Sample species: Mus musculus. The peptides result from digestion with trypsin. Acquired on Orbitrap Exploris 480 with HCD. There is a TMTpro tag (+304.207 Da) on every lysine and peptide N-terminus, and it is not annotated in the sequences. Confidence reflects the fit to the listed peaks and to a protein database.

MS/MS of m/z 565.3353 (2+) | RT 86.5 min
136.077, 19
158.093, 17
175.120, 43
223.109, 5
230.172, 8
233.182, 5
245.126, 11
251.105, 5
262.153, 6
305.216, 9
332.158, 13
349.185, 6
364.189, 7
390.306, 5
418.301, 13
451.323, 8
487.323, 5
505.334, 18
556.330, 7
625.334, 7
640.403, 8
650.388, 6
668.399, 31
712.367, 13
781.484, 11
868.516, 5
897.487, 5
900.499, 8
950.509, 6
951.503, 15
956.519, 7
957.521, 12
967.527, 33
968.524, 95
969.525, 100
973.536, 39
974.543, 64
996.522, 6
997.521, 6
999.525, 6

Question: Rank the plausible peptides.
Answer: LSYLSSR (0.99)

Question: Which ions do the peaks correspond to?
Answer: {"136.08": "imm. Y", "158.09": "y1-NH3", "175.12": "y1", "245.13": "y2-NH3", "262.15": "y2", "305.22": "tag ion", "332.16": "y3-NH3", "349.19": "y3", "364.19": "int. SYL", "390.31": "a1", "418.30": "b1", "487.32": "b2-H2O", "505.33": "b2", "556.33": "parent-H2O++", "625.33": "y5", "640.40": "a3", "650.39": "b3-H2O", "668.40": "b3", "712.37": "y6", "781.48": "b4", "868.52": "b5"}